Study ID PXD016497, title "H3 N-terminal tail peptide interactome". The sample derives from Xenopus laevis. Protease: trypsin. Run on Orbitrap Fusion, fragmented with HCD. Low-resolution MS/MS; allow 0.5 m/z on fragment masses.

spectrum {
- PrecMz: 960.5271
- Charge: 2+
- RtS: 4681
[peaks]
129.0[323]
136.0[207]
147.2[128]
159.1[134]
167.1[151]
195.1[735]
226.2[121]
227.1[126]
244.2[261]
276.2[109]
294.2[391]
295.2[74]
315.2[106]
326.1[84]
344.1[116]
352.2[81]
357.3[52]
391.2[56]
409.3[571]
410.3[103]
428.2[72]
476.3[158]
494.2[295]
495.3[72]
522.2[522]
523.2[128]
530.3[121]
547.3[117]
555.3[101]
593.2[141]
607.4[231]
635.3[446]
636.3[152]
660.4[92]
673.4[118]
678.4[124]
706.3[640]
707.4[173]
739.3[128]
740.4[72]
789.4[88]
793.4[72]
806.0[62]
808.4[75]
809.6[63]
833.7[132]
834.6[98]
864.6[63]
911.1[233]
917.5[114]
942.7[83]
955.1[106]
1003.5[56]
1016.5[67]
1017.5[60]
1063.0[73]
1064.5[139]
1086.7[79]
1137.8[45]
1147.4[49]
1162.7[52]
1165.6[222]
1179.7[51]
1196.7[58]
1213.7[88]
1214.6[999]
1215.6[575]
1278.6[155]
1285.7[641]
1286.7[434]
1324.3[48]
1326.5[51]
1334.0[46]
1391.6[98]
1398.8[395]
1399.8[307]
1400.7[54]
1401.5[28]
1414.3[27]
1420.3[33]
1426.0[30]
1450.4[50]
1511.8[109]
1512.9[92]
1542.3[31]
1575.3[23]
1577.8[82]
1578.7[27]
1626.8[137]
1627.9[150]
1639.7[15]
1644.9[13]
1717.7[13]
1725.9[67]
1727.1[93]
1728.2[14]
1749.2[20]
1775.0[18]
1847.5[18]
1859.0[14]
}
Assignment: GHVDILAPTVQELASLEK
How sure: high, 99%
PTMs: none; Chemical formula: C85H142N22O28; Monoisotopic mass: 1919.0364 Da; Precursor mass error: +1.7 ppm; Intensity explained: 67%; Bond coverage: 14 of 17; Protein: ATP-dependent RNA helicase DDX1 (ddx1, A2VD92); Protein positions: 703-720; Residues whose order the peaks leave open: G1-H2, P8-T9, S15-L16
Fragment annotation: {"y11+": 1214.6, "b2+": 195.1, "y12+": 1285.7, "b7+": 706.3, "y11+ isotope": 1215.6, "b4+": 409.3, "b5+": 522.2, "b6+": 635.3, "y12+ isotope": 1286.7, "y13+": 1398.8, "b3+": 294.2, "y1-H2O+": 129.0, "y13+ isotope": 1399.8, "a5+": 494.2, "a6+": 607.4, "b7+ isotope": 707.4, "y4+": 476.3, "b6+ isotope": 636.3, "a2+": 167.1, "b16-NH3+": 1627.9, "y15+": 1626.8, "b5+ isotope": 523.2, "y1+": 147.2, "a7+": 678.4, "y5-NH3+": 530.3, "y5+": 547.3, "y8+": 917.5, "y2+ or b3-H2O+": 276.2, "y14+": 1511.8, "b4+ isotope": 410.3, "y6+": 660.4, "y14+ isotope": 1512.9, "y7+": 789.4, "y16+": 1725.9, "y9+": 1016.5, "y11-H2O+": 1196.7, "b10+": 1003.5, "b4-H2O+": 391.2, "b16+": 1644.9}